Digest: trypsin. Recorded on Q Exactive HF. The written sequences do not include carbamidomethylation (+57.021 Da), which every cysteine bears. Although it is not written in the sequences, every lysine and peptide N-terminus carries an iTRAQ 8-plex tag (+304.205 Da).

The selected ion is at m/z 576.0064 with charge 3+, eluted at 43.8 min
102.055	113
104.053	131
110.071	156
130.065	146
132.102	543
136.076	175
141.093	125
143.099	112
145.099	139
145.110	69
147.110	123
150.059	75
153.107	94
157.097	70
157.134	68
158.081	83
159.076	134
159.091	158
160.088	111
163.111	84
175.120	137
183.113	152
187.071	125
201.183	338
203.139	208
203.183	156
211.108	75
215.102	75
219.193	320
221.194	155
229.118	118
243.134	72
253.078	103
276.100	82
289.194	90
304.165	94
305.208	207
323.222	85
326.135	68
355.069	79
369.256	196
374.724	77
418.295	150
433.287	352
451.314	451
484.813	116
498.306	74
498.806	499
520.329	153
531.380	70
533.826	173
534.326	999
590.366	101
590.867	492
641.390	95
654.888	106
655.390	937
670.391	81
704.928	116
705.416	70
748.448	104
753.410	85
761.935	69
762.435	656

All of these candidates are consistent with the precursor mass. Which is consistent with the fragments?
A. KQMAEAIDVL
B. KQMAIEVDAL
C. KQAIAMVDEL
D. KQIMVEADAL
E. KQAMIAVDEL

Which one? B, KQMAIEVDAL.

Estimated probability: 0.99
Fragment annotation:
534.326: b4++
655.390: b6++
762.435: b8++
132.102: y1
498.806: b3++
590.867: b5++
433.287: b2++
203.139: y2
369.256: b1++
159.076: internal-DA-CO
104.053: M immonium
187.071: internal-DA
229.118: internal-EV
704.928: b7++
102.055: E immonium
211.108: internal-EV-H2O
215.102: internal-VD
243.134: internal-IE